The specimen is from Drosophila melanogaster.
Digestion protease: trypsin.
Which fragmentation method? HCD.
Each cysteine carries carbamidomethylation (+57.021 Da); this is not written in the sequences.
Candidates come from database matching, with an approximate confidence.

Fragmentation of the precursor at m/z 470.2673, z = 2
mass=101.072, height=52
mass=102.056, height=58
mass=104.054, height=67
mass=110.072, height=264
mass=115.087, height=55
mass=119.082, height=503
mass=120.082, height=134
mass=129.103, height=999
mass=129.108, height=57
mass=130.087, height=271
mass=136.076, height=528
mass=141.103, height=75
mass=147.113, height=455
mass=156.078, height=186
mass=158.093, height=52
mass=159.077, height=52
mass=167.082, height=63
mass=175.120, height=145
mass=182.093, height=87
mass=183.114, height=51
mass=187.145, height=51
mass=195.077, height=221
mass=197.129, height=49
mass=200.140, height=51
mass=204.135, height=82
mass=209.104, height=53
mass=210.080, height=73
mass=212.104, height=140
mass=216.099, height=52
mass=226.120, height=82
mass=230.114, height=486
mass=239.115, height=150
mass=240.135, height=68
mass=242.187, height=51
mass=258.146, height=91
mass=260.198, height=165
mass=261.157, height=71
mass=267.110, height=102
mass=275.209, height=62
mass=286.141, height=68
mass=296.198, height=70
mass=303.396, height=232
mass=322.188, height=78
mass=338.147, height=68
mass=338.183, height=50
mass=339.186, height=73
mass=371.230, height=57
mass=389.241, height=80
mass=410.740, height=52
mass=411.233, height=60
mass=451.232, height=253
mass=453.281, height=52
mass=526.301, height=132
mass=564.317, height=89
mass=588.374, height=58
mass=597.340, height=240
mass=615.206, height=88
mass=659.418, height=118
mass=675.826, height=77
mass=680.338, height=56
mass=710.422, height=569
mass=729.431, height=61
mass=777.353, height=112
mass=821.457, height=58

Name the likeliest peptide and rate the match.
TQLAHELK, probability 0.99

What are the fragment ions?
101.072 = immonium Q, 102.056 = immonium E, 110.072 = immonium H, 129.103 = y1-H2O, 130.087 = y1-NH3, 147.113 = y1, 212.104 = b2-H2O, 230.114 = b2, 242.187 = y2-H2O, 260.198 = y2, 322.188 = LAH internal, 338.147 = AHE internal, 371.230 = y3-H2O, 389.241 = y3, 410.740 = y7-H2O++, 411.233 = y7-NH3++, 451.232 = LAHE internal, 526.301 = y4, 597.340 = y5, 680.338 = b6, 710.422 = y6, 821.457 = y7-NH3

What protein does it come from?
Bifunctional methylenetetrahydrofolate dehydrogenase/cyclohydrolase, mitochondrial (Nmdmc, Q04448), residues 22 to 29.